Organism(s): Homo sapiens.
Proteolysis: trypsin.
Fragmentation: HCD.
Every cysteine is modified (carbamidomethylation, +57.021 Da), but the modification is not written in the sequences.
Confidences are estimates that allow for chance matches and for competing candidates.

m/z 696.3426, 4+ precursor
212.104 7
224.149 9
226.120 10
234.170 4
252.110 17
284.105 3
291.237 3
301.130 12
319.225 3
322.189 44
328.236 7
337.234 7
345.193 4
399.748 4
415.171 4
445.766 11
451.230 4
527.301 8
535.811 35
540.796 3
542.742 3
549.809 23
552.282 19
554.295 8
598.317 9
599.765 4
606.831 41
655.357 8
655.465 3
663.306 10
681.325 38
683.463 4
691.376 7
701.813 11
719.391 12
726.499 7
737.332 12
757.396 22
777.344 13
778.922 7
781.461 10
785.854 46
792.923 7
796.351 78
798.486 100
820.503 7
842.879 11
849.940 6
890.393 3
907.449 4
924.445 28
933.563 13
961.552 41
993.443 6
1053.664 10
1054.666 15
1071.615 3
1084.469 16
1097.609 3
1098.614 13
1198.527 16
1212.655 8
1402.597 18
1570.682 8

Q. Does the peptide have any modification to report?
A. No, none.

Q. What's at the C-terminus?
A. Arginine, i.e. R.

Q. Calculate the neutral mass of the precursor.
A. First m/z − 1.00728, then × 4: 2781.341 Da.

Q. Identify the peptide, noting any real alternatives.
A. RKLTALDYHNPAGFNCKDETEFR
Estimated probability: 0.99

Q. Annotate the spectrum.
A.
| m/z | ion |
|---|---|
| 322.189 | y_2 |
| 451.230 | y_3 |
| 226.120 | y_3^2 |
| 552.282 | y_4 |
| 681.325 | y_5 |
| 796.351 | y_6 |
| 924.445 | y_7 |
| 1084.469 | y_8 |
| 542.742 | y_8^2 |
| 1198.527 | y_9 |
| 599.765 | y_9^2 |
| 1402.597 | y_11 |
| 701.813 | y_11^2 |
| 737.332 | y_12^2 |
| 785.854 | y_13^2 |
| 842.879 | y_14^2 |
| 683.463 | b_6 |
| 798.486 | b_7 |
| 399.748 | b_7^2 |
| 961.552 | b_8 |
| 1098.614 | b_9 |
| 549.809 | b_9^2 |
| 1212.655 | b_10 |
| 606.831 | b_10^2 |
| 655.357 | b_11^2 |
| 719.391 | b_13^2 |
| 792.923 | b_14^2 |
| 849.940 | b_15^2 |
| 663.306 | y_5-H2O |
| 777.344 | y_13-NH3^2 |
| 781.461 | b_7-NH3 |
| 540.796 | b_9-H2O^2 |
| 598.317 | b_10-NH3^2 |
| 655.465 | a_6 |
| 933.563 | a_8 |
| 212.104 | int(NP) |
| 252.110 | int(HN) |
| 301.130 | int(YH) |

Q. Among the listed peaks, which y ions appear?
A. y2, y3, y4, y5, y6, y7, y8, y9, y11, y12, y13 and y14.

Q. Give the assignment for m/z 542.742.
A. The m/z 542.742 peak is y_8^2, meaning the last 8 residues (CKDETEFR), charge 2+.

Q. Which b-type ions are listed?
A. b6, b7, b8, b9, b10, b11, b13, b14 and b15.

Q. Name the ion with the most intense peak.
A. The signal at m/z 798.486 corresponds to b_7, namely the first 7 residues (RKLTALD), charge 1+.